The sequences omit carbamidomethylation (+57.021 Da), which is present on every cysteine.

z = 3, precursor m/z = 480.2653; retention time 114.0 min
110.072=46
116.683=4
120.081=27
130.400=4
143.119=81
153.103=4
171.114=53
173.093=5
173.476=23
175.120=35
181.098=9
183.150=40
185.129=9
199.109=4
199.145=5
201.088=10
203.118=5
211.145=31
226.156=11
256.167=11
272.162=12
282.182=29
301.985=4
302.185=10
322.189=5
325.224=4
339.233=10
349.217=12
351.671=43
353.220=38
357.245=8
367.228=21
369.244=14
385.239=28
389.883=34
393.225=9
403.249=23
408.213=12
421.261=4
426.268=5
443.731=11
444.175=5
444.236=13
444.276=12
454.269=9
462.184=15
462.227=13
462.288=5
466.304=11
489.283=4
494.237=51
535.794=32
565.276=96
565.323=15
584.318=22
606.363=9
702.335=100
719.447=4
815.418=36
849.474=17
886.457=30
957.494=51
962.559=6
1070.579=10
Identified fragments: 110.072 = immonium H | 120.081 = immonium F | 143.119 = a2+ | 153.103 = b2-H2O+ | 171.114 = b2+ | 175.120 = y1+ | 181.098 = int(TP-H2O) | 183.150 = int(PL-CO) | 185.129 = int(LA) | 199.109 = int(TP) | 211.145 = int(PL) | 256.167 = int(LAA) | 272.162 = b3+ | 282.182 = int(PLA) | 322.189 = int(AIH) | 351.671 = y6++ | 353.220 = int(PLAA) | 389.883 = y11+++ | 393.225 = int(AAIH) | 408.213 = y7++ | 443.731 = y8++ | 466.304 = int(PLAAI) | 494.237 = y4+ | 535.794 = y10++ | 565.276 = y5+ | 584.318 = y11++ | 606.363 = b7-H2O+ | 702.335 = y6+ | 719.447 = b8-H2O+ | 815.418 = y7+ | 886.457 = y8+ | 957.494 = y9+ | 1070.579 = y10+
Candidates, best first:
1. GLTPLAAIHAGFDR, 99%
PTMs: none; Elemental formula: C65H103N19O18; Bonds covered: 10 of 13; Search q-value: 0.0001; Stretches of unproven order: G1-L2, G11-D13

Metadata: Sample: Nitratidesulfovibrio vulgaris str. Hildenborough. Sample conditions: strain: Hildenborough DSM 644; material: whole cell pellet; treatment: no sulfamethoxazole; dose: 0 µM; medium: hydrogen, acetate, sulfate; time: day 31, late stationary phase; extract: tryptic digest of crude extract. Digestion was done with trypsin. Setup: Orbitrap Fusion, HCD.